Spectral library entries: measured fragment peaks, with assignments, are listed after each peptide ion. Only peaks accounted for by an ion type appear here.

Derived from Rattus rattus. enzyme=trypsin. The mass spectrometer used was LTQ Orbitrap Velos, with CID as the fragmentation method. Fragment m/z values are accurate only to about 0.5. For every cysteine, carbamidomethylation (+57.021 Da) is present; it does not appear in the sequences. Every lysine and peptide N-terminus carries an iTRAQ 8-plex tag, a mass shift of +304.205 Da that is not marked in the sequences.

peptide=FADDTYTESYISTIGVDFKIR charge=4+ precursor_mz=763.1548
434.30|7 <y4++>
541.47|27 <y6++>
570.01|100 <y7++>
626.57|40 <y8++>
668.00|15 <b9++ or y9-H2O++>
677.12|40 <y9++>
702.65|22 <y3-H2O+>
720.70|78 <y10++ or y3+>
777.26|95 <y11++>
806.15|33 <b11++>
836.54|14 <b5-H2O+>
854.47|17 <b5+>
855.53|8 <b5+ M+1>
858.80|28 <y12++>
891.24|13 <b13-H2O++>
902.29|35 <y13++>
947.71|45 <b14-H2O++>
966.86|18 <y14++>
985.24|15 <b15++>
1008.23|7 <y15-H2O++>
1017.41|50 <y15++ or b6+>
1316.58|28 <b9-H2O+>
1317.59|17 <b9-H2O+ M+1>
Chance of being right: 99%